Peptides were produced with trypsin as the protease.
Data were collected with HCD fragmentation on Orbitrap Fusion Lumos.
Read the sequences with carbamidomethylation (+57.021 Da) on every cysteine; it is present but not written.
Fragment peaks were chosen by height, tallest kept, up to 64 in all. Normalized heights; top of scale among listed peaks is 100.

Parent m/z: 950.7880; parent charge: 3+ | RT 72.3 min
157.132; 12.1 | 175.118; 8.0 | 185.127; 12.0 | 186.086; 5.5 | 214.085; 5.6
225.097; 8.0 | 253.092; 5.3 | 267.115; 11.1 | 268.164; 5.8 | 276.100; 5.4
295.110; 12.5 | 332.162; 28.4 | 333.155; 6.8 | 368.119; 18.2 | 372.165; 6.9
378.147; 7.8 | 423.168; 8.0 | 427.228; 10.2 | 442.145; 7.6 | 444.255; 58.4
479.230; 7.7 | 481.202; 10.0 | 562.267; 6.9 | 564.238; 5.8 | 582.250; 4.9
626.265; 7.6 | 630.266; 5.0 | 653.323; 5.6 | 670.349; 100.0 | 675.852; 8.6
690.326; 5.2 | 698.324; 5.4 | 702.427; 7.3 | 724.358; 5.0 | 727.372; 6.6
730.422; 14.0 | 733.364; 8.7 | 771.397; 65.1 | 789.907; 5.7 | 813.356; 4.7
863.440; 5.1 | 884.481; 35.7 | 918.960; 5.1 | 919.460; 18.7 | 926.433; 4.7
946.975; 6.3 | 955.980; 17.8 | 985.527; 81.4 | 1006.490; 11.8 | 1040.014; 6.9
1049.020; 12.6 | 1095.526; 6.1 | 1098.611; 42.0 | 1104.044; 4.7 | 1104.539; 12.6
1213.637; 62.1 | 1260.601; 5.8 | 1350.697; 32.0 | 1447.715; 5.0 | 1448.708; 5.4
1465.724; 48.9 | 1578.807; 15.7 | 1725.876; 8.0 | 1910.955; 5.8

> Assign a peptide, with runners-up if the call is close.
ALM(+15.99)FM(+15.99)QWGQFLDHDITLTPEPATR, 0.99

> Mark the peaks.
157.132 is a2 | 175.118 is y1 | 185.127 is b2 | 186.086 is internal GQ | 225.097 is internal DH-CO | 253.092 is internal DH | 267.115 is internal M(+15.99)F-CO | 268.164 is b3-CH4SO | 276.100 is internal M(+15.99)Q | 295.110 is internal M(+15.99)F | 332.162 is b3 | 333.155 is internal GQF | 368.119 is internal DHD | 372.165 is internal QWG | 423.168 is internal FM(+15.99)Q | 427.228 is y4-NH3 | 442.145 is internal M(+15.99)FM(+15.99) | 444.255 is y4 | 479.230 is b4 | 481.202 is internal LDHD | 562.267 is b5-CH4SO | 626.265 is b5 | 653.323 is y6-NH3 | 670.349 is y6 | 675.852 is y12++ | 690.326 is b6-CH4SO | 724.358 is y13-H2O++ | 733.364 is y13++ | 771.397 is y7 | 789.907 is y14++ | 863.440 is y15++ | 884.481 is y8 | 918.960 is y16-NH3++ | 946.975 is y17-H2O++ | 955.980 is y17++ | 985.527 is y9 | 1040.014 is y18-H2O++ | 1049.020 is y18++ | 1098.611 is y10 | 1104.044 is y19-H2O++ | 1104.539 is y19-NH3++ | 1213.637 is y11 | 1350.697 is y12 | 1447.715 is y13-H2O | 1448.708 is y13-NH3 | 1465.724 is y13 | 1578.807 is y14 | 1725.876 is y15 | 1910.955 is y17

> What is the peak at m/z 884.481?
The peak at m/z 884.481 is y8: the last 8 residues (LTPEPATR), charge 1+.